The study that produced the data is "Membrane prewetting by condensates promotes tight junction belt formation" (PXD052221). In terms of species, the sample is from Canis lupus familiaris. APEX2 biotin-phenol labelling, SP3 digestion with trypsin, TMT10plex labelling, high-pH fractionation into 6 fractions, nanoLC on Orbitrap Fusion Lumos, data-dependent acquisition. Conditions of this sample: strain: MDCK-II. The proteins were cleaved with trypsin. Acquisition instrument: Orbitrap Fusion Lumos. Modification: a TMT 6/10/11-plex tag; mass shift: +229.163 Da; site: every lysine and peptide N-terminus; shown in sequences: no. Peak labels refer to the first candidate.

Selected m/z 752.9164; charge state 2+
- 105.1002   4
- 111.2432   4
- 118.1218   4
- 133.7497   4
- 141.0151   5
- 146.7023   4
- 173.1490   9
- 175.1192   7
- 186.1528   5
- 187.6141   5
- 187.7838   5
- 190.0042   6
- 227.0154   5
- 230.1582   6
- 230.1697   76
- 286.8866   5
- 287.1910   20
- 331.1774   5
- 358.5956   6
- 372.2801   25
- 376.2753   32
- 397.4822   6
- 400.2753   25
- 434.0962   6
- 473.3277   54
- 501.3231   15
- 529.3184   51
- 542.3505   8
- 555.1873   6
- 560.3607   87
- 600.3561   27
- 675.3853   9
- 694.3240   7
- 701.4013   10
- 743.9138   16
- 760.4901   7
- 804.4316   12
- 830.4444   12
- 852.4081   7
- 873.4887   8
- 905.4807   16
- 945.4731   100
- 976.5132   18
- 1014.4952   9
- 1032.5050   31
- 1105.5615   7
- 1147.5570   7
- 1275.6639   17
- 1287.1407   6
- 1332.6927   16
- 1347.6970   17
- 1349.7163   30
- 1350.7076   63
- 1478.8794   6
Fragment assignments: y1 376.2753, y2 473.3277, y3 560.3607, y4 675.3853, y5 804.4316, y6 905.4807, y7 976.5132, y8 1105.5615, b1 287.1910, b2 400.2753, b3 529.3184, b4 600.3561, b5 701.4013, b6 830.4444, b7 945.4731, b8 1032.5050, y3-H2O 542.3505, b8-H2O 1014.4952, a2 372.2801, a3 501.3231, parent-H2O 2+ 743.9138, cleaved tag 230.1697
Match: GLEATEDSPK
Assignment confidence: very strong
Modifications: only the fixed ones; Molecular formula: C59[13C]8H111N13[15N]2O23; Error: -0.3 ppm; Share of listed intensity explained: 69%; Cleavages seen: 9 of 9; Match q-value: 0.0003; Protein: Alanine--tRNA ligase (AARS1, A0A8P0TIT8); Location: 477-486; Measured neutral mass: 1503.818 Da